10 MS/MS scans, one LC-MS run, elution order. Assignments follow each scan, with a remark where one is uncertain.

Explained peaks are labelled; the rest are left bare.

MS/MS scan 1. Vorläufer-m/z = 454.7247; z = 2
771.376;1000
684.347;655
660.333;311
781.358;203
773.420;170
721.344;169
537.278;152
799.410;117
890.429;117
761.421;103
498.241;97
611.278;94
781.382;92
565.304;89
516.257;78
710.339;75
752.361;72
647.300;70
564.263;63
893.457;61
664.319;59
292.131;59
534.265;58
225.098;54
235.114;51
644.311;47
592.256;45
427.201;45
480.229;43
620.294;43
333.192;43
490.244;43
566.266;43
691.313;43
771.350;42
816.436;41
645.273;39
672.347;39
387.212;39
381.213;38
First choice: no confident match

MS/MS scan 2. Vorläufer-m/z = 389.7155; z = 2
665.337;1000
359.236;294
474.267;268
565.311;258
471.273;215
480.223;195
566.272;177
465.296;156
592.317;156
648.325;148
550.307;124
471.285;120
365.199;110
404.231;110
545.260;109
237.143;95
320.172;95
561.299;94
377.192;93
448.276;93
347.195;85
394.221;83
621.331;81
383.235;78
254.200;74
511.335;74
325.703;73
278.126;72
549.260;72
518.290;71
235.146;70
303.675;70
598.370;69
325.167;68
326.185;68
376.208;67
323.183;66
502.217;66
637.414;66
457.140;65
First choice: no confident match

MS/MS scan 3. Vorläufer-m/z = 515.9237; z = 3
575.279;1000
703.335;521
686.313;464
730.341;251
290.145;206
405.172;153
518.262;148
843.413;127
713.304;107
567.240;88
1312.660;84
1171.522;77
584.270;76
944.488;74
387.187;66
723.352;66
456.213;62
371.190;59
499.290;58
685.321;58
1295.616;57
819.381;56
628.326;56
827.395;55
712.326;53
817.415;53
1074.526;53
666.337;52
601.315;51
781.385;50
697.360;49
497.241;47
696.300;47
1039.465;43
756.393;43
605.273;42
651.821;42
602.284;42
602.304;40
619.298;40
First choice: not identified

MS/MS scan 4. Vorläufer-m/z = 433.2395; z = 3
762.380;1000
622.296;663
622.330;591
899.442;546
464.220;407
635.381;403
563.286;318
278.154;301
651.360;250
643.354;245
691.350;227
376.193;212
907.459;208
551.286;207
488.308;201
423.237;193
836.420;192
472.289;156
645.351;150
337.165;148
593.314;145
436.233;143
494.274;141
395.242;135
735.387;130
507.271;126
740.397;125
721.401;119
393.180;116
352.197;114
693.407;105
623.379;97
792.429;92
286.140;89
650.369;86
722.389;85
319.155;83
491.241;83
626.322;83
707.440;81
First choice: not identified

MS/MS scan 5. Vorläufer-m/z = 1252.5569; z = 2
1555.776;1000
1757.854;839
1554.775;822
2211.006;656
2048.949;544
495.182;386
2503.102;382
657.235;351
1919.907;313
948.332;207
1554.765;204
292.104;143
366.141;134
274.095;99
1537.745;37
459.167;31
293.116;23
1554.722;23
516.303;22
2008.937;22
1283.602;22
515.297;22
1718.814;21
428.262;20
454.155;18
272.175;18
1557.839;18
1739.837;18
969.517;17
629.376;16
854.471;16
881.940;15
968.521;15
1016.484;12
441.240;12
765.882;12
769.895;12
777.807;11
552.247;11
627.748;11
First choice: no confident match

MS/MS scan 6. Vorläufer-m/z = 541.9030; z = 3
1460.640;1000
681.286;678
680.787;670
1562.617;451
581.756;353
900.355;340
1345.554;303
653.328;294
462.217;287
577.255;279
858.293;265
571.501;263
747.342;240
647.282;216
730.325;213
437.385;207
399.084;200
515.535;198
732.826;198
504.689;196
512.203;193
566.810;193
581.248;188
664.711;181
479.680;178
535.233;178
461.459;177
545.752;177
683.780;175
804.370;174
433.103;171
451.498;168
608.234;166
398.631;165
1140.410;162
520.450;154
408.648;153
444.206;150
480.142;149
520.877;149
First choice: unidentified

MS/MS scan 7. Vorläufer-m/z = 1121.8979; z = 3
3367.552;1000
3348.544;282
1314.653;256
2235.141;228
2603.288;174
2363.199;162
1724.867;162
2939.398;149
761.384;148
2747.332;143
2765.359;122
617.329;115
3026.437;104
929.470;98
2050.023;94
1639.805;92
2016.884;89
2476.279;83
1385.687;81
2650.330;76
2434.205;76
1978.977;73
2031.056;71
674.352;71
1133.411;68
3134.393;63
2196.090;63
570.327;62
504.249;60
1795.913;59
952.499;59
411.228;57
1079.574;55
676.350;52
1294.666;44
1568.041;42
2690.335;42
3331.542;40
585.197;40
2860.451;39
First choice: unknown

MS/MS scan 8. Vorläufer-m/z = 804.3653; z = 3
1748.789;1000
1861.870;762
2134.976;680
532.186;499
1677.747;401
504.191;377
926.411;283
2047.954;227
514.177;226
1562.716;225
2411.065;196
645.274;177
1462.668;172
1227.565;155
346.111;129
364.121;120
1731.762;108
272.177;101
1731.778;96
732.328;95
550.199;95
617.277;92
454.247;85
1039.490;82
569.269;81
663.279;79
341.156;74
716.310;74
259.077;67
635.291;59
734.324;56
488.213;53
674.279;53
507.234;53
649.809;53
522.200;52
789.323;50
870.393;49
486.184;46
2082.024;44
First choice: unknown

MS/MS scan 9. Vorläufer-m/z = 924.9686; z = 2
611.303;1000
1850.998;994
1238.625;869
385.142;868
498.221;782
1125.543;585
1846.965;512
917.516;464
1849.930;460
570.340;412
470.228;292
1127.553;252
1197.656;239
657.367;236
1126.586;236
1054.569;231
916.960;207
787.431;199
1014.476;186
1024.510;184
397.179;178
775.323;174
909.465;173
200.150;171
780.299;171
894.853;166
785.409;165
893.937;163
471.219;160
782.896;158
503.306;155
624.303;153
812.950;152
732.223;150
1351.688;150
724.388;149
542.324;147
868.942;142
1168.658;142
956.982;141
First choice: unknown

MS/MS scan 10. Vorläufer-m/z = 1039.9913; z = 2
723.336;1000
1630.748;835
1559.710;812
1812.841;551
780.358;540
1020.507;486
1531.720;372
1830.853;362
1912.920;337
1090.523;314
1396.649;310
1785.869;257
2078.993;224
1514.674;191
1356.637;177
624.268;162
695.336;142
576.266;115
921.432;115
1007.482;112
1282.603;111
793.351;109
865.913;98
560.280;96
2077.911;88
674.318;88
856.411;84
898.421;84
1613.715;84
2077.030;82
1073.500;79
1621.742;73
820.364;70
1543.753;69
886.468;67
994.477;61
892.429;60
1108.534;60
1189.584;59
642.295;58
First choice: none found

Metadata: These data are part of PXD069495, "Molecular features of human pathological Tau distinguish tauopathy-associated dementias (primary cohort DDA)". Species of origin: Homo sapiens. The sample: material: cerebral cortex; clinical group: chronic traumatic encephalopathy; extract: sarkosyl-insoluble fraction. The proteins were cleaved with trypsin. The spectra were recorded on timsTOF Pro.